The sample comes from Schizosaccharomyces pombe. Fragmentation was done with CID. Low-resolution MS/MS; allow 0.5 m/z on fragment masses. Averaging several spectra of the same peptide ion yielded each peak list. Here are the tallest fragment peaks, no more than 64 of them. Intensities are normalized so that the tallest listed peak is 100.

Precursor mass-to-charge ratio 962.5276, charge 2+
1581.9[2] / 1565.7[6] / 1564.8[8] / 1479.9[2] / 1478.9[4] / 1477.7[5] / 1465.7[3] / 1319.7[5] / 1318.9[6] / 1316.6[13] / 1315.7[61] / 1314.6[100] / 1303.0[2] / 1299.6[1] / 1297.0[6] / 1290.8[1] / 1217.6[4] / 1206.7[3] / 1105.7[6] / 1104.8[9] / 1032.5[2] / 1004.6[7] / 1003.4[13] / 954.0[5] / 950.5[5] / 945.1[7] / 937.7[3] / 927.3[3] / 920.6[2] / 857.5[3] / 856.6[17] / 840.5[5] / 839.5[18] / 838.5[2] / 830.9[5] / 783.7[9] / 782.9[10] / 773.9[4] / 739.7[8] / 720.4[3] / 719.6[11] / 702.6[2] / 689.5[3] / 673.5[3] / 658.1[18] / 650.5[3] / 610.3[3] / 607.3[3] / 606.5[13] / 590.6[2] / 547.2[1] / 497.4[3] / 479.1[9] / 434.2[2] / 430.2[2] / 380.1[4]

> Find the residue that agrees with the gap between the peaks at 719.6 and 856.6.
The gap equals 137.0 and corresponds to histidine (H), which has a residue mass of 137.1.

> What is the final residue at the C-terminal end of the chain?
The residue is arginine (R).

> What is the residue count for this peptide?
The peptide is 16 residues long.

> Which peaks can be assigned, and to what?
y5 (606.5), y6 +I (719.6), y7 +H (856.6), y8 +F (1003.4), y9 +T (1104.8), y10 +L (1217.6), y11 +P (1314.6), y11^2+ (658.1), y12^2+ +Y (739.7), y13 +S (1564.8), y13^2+ (782.9), b5 (610.3), b11 (1318.9), b12 +F (1465.7), y6-NH3 (702.6), y7-H2O (838.5), y11-H2O (1297.0), b6-H2O (689.5), y7-NH3 or y14^2+ (839.5), y6 13C (720.4), y7 13C (857.5), y8 13C (1004.6), y9 13C (1105.7), y11 13C (1315.7), y13 13C (1565.7)

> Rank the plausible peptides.
FVISYPLTFHIFNGIR
Confidence: firm

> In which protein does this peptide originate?
Succinate dehydrogenase cytochrome B subunit, mitochondrial (sdh3, O74882), residues 129 to 144.

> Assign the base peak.
The peak at m/z 1314.6 is y11: the last 11 residues (PLTFHIFNGIR), charge 1+.

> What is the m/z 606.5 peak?
Peak m/z 606.5 -> y5: the last 5 residues (FNGIR), charge 1+.

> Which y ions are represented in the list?
y5, y6, y7, y8, y9, y10, y11, y12 and y13.